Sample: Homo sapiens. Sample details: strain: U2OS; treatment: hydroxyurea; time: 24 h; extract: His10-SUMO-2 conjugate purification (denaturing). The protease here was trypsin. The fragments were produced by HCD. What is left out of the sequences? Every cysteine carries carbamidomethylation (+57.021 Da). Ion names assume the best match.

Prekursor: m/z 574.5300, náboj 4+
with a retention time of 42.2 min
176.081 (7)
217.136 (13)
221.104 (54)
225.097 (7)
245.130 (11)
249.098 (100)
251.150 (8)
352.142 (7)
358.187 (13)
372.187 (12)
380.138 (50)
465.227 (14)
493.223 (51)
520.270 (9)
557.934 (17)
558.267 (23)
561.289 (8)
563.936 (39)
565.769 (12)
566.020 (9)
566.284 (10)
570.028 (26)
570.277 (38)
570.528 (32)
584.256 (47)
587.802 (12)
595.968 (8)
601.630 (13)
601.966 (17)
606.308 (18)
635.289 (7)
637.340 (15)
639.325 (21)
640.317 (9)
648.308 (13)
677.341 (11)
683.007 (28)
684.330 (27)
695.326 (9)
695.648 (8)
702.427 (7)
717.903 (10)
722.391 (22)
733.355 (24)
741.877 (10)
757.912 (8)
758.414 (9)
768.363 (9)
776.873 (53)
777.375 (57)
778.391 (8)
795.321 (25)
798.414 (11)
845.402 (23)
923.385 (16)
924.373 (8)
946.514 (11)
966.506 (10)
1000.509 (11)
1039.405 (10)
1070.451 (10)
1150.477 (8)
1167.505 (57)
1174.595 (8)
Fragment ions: 217.14: int ML-CO; 221.10: a2; 225.10: int HS; 245.13: int ML; 249.10: b2; 251.15: int IH; 352.14: a3; 372.19: b6++; 380.14: b3; 465.23: a4; 493.22: b4; 520.27: y4; 563.94: y14+++; 570.03: prec-H2O++++; 570.28: prec-NH3++++; 570.53: prec-NH3++++ isotope; 584.26: y9++; 601.63: y15+++; 601.97: y15+++ isotope; 606.31: b5; 635.29: y5; 639.33: y16+++; 648.31: y10++; 683.01: y17+++; 733.36: y12++; 768.36: y13-NH3++; 776.87: y13++; 777.38: y13++ isotope; 795.32: y6; 845.40: y14++; 923.39: y7; 1000.51: b9; 1070.45: y8; 1150.48: y9-NH3; 1167.51: y9
Matches:
1) [Gln->pyro-Glu]-QHMLIHSGIKPFQCDRCGK (prob. 0.99)
Calculated monoisotopic mass: 2294.0871 Da; Cleavages seen: 13 of 18; Species: Homo sapiens